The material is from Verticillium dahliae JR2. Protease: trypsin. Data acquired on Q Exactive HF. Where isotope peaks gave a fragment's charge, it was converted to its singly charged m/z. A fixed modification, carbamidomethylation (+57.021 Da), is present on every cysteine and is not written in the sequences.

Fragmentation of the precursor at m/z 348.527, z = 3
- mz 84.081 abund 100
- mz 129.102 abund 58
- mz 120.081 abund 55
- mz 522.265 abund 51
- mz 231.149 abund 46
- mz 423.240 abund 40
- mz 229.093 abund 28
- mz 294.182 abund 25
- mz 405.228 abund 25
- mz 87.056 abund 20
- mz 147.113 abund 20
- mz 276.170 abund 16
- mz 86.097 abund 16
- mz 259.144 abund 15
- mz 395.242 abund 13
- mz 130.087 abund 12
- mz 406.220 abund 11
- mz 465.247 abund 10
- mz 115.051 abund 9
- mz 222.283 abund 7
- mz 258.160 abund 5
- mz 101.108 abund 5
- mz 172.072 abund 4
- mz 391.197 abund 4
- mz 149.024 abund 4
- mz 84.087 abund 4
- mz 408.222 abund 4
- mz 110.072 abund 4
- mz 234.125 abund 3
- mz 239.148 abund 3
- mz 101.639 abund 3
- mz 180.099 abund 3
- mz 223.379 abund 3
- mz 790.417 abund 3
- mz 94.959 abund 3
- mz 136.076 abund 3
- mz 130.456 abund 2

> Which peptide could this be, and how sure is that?
#1 KFFVGGNFK - 99%

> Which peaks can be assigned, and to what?
84.081: Imm-K-17, 87.056: Imm-N, 101.108: a1, 115.051: internal GG, 120.081: Imm-F, 129.102: y1-18, 130.087: y1-17, 147.113: y1, 172.072: internal GN, 229.093: internal GGN, 258.160: b2-18, 259.144: b2-17, 276.170: b2, 294.182: y2, 391.197: y3-17, 395.242: a3, 405.228: b3-18, 406.220: b3-17, 408.222: y3, 423.240: b3, 465.247: y4, 522.265: y5

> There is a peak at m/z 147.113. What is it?
The peak at m/z 147.113 is y1: the last residue (K), charge 1+.